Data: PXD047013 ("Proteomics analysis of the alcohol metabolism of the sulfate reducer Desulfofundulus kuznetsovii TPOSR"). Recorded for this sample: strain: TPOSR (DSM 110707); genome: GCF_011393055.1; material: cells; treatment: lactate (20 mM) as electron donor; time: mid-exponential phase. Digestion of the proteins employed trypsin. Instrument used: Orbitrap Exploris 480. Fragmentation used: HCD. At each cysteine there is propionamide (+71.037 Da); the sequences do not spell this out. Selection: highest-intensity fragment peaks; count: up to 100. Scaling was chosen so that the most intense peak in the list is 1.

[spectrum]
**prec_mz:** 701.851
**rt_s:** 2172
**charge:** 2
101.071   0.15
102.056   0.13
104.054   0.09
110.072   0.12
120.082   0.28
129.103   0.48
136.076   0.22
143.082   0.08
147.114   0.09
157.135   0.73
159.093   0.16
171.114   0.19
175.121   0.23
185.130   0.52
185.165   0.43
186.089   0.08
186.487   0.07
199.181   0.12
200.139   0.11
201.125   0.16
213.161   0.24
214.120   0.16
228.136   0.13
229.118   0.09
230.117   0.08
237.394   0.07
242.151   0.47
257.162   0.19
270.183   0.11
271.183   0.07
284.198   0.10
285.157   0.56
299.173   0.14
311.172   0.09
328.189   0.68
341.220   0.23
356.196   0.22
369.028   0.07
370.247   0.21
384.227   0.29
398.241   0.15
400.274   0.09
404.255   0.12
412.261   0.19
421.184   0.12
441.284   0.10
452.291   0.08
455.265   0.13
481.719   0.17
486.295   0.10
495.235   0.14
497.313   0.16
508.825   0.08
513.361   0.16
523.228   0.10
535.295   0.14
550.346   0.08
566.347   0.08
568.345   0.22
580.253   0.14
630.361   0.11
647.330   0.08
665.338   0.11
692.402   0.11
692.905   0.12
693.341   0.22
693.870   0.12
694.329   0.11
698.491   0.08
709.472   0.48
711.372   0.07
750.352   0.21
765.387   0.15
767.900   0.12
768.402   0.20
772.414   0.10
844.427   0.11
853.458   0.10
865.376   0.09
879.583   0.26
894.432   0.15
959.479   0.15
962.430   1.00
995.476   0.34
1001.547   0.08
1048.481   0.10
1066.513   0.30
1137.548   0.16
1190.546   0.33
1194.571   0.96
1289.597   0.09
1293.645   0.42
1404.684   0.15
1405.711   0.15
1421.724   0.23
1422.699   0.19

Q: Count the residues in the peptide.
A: Length: 12 residues.

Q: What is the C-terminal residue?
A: R, that is, arginine.

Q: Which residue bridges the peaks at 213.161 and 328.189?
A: Observed 115.028, residue mass 115.027, matched to aspartate (D).

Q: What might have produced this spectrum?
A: IVDLPDLTDMDR (high)

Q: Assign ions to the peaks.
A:
175.121	y1 +R
421.184	y3 +MD
750.352	y6 +LTD
865.376	y7 +D
962.430	y8 +P
481.719	y8++
1190.546	y10 +DL
213.161	b2 +IV
328.189	b3 +D
185.165	a2
693.341	parent-NH3++
104.054	Imm-M
Probable co-eluting peptide: LAGGVAVIQVGAATETEMKEK, charge 3, m/z 701.38; its peaks: y1 147.114, b2 185.130, b3 242.151, b4 299.173, b5 398.241, y3 404.255, y4 535.295, b7 568.345, y6 765.387, y7 894.432, y8 995.476, y9 1066.513, y10 1137.548, y11 1194.571, y12 1293.645